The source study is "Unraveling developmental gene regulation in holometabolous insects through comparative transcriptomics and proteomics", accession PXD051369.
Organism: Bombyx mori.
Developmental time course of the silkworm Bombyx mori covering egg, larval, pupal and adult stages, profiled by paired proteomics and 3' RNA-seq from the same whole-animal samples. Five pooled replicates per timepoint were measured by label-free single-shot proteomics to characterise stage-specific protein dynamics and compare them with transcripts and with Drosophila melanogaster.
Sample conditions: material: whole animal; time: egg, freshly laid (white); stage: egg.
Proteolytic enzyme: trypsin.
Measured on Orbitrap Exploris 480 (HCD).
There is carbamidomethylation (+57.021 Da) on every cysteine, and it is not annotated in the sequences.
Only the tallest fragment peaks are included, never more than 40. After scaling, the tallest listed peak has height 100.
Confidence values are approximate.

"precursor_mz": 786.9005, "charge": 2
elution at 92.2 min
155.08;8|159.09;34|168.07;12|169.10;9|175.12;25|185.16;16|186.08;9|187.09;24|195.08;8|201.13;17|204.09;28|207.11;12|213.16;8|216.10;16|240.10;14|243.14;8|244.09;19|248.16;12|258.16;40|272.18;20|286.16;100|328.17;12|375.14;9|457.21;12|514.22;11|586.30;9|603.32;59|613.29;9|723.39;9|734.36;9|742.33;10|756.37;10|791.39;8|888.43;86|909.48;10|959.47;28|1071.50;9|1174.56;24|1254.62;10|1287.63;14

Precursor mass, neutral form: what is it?
The neutral mass is 1571.786 Da, from (m/z − 1.00728) × 2.

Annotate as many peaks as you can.
286.16,b(2)
888.43,y(8)
603.32,y(5)
258.16,a(2)
159.09,imm(W)
959.47,y(9)
1174.56,y(11)
201.13,internal IS
216.10,internal SQ
328.17,internal PMV
457.21,internal PMVE
514.22,internal PGMPM
613.29,internal PGMPMV
734.36,y(6)
169.10,internal AP
155.08,internal PG

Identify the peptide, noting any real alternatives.
* VWISQAPGMPMVEK [firm, 99%]

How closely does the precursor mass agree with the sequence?
The error is +1.6 ppm, given a calculated m/z of 786.8993.

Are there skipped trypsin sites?
Count: 0.

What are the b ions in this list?
b2.

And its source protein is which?
NOT2/NOT3/NOT5 C-terminal domain-containing protein (A0A8R2DNL9), residues 397 to 410; number of other genes with the same peptide: 4.